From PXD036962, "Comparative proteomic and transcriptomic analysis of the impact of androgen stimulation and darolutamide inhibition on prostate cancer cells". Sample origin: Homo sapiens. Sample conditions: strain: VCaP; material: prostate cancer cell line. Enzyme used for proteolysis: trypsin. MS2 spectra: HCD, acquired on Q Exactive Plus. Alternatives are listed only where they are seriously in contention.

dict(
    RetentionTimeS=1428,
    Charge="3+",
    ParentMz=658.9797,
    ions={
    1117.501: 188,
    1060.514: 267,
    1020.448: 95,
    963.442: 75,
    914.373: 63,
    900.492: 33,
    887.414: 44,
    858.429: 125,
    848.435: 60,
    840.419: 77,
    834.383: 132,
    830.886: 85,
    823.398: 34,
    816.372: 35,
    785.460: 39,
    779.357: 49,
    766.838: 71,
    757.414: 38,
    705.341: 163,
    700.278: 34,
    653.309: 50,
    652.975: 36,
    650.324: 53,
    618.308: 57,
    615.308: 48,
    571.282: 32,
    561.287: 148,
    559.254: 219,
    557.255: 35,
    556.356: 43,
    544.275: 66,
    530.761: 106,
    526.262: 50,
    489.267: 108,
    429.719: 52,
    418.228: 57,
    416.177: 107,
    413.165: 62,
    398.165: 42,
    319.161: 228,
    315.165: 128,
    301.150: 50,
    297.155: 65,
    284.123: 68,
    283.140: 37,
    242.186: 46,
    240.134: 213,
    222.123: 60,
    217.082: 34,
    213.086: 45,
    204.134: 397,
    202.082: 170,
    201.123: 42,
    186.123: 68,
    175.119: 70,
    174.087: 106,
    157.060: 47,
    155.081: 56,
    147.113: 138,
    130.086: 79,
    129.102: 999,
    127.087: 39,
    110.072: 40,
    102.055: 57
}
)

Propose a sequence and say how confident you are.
{"NSLKGDKDPGEESEAVDGK": 0.99}

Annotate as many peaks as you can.
102.055 E immonium; 127.087 internal PG-CO; 129.102 y1-H2O; 130.086 y1-NH3; 147.113 y1; 155.081 internal PG; 174.087 a2; 186.123 y2-H2O; 201.123 internal SL; 202.082 b2; 204.134 y2; 213.086 internal DP; 217.082 internal ES; 242.186 internal LK; 284.123 internal PGE; 297.155 b3-H2O; 301.150 y3-H2O; 315.165 b3; 319.161 y3; 413.165 internal PGEE; 416.177 internal GDKD; 418.228 y4; 429.719 b8++; 489.267 y5; 559.254 y11++; 571.282 b11++; 615.308 b6; 618.308 y6; 652.975 precursor-H2O+++; 653.309 precursor-NH3+++; 705.341 y7; 766.838 y15++; 779.357 b15++; 816.372 y8-H2O; 830.886 y16++; 834.383 y8; 840.419 b8-H2O; 858.429 b8; 1020.448 y10; 1117.501 y11

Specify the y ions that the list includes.
y1, y2, y3, y4, y5, y6, y7, y8, y10, y11, y15 and y16.

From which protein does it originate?
Probable E3 ubiquitin-protein ligase HECTD4 (HECTD4, Q9Y4D8), residues 1510 to 1528.

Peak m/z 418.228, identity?
The signal at m/z 418.228 corresponds to y4, namely the last 4 residues (VDGK), charge 1+.